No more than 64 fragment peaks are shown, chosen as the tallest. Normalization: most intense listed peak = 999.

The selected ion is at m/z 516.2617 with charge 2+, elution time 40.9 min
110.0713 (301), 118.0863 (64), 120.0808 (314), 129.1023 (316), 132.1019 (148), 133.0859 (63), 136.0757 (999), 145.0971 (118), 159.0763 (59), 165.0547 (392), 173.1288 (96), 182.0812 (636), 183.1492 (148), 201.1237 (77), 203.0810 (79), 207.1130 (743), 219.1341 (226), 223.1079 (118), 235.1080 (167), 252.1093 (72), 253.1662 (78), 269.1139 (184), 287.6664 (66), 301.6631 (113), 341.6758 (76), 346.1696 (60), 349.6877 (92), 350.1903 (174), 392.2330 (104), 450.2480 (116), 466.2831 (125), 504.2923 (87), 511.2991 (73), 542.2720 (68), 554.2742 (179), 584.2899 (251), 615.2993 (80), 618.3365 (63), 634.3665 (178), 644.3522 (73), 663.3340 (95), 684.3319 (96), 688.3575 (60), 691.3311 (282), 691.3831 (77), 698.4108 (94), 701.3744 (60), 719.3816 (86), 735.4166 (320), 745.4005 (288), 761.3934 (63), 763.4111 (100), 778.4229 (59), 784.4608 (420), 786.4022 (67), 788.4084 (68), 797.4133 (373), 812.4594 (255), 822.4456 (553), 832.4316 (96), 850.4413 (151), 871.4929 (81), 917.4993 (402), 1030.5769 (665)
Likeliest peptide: SFLRGTTSY
ID confidence: almost certain, 99%
Intensity explained: 43%
Cleavages seen: 5 of 8
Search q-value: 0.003
Organism: Homo sapiens
Order not shown by the fragments: S1-F2, G5-T7
Matched peaks: 120.0808 F immonium; 136.0757 Y immonium; 182.0812 y1; 207.1130 a2; 235.1080 b2; 269.1139 y2; 504.2923 b4; 644.3522 b6-H2O; 684.3319 y6; 735.4166 a7; 745.4005 b7-H2O; 763.4111 b7; 797.4133 y7; 822.4456 a8; 832.4316 b8-H2O; 850.4413 b8

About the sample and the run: Sample organism: Homo sapiens. Proteogenomic study of the MHC class I immunopeptidome of primary non-small cell lung cancer tumors, using sample-specific RNA-seq databases to identify MHC I-associated peptides and classify them as mutated or unmutated tumor antigens. All runs are tumor samples from individual patients, some injected twice, with no treatment or control groups. Protease treatment was omitted before the peptides were measured. The instrument used was orbitrap.